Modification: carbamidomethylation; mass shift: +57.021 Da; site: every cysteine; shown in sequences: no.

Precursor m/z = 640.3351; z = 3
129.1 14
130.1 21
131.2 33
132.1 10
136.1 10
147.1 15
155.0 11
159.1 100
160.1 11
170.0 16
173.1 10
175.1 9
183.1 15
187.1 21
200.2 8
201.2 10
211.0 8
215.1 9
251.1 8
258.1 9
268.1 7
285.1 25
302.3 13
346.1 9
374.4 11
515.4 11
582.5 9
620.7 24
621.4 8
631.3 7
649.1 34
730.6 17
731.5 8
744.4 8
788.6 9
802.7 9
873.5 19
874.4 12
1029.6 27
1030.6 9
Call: SAWDYGPLGVELKENIK
Estimated confidence: high, 99%
PTMs: none | Elemental formula: C88H135N21O27 | Precursor error: -0.1 ppm | From protein: Glycine--tRNA ligase (glyS, A0R0R9) | Organism: Mycolicibacterium smegmatis | Measured neutral mass: 1917.983 Da
Identified fragments:
y(1) 147.1
y(3) 374.4
y(5) 631.3
y(6) 744.4
y(7) 873.5
y(9) 1029.6
y(9)(2+) 515.4
y(11)(2+) 620.7
y(12)(2+) 649.1
y(13)(2+) 730.6
b(3)(2+) 173.1
y(1)-H2O 129.1
y(1)-NH3 130.1
a(2) 131.2
Y immonium 136.1
y(7) iso1 874.4
y(9) iso1 1030.6

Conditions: The biological source of the sample is Mycolicibacterium smegmatis. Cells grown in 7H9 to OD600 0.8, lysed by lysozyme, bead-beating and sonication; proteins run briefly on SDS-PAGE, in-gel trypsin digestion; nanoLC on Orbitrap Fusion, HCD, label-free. Conditions of this sample: material: whole cells; medium: Middlebrook 7H9; time: mid-exponential phase (OD600 0.8); genotype: nagA deletion mutant. Digestion: trypsin. The instrument was Orbitrap Fusion. Fragment m/z values are accurate only to about 0.5.